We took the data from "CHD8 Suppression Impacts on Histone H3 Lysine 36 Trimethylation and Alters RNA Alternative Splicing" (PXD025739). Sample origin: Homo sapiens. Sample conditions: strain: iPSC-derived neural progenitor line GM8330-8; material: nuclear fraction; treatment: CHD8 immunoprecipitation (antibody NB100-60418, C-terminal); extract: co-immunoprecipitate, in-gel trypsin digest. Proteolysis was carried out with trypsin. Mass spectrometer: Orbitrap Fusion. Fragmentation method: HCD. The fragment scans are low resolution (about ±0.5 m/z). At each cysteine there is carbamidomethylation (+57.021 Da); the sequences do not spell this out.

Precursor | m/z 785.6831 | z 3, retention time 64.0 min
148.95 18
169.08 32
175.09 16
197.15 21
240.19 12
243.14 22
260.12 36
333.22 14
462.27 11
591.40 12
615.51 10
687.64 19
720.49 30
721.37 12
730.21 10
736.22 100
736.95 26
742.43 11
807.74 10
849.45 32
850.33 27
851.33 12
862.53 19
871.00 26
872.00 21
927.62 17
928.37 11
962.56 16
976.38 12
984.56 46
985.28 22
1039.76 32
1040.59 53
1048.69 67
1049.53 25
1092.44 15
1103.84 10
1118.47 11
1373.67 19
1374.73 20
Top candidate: no reliable match